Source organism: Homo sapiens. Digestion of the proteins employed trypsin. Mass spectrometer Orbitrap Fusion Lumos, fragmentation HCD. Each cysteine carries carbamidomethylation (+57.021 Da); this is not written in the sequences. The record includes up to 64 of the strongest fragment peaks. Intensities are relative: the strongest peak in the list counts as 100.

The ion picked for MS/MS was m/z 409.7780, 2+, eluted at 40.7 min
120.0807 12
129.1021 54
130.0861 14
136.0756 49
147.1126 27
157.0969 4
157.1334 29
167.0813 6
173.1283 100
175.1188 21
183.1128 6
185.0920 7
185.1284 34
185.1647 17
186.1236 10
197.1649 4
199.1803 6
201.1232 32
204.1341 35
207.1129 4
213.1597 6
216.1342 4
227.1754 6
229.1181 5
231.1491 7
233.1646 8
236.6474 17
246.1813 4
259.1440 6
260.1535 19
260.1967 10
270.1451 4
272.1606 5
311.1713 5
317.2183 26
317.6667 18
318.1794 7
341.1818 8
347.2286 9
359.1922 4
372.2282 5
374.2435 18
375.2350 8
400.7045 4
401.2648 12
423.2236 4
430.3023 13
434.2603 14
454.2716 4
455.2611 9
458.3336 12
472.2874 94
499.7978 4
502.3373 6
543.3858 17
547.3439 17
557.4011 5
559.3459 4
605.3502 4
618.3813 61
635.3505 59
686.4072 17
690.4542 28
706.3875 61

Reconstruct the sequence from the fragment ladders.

Given a precursor m/z of 409.7780 and a charge of 2+, the neutral mass equals 817.541 Da.

The y ladder begins at 19.018 (water plus a proton) and is read from the C-terminus:
y1 147.1126: +128.0948 = K
y2 204.1341: +57.0215 = G
y3 317.2183: +113.0842 = L/I
y4 430.3023: +113.0840 = L/I
y5 543.3858: +113.0835 = L/I
y6 690.4542: +147.0684 = F
Going from the last y ion to the whole peptide (MH+): 128.09 = K

It matches KFLLIGK, which is 817.543 Da by calculation. The ladders do not distinguish L from I.

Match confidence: 99%
Fragment matches: immonium F = 120.0807, y(1)-H2O = 129.1021, y(1)-NH3 = 130.0861, y(1) = 147.1126, y(2)-H2O = 186.1236, y(2) = 204.1341, b(2)-NH3 = 259.1440, y(3) = 317.2183, b(3)-NH3 = 372.2282, precursor-NH3^2 = 401.2648, y(4) = 430.3023, b(4) = 502.3373, y(5) = 543.3858, y(6) = 690.4542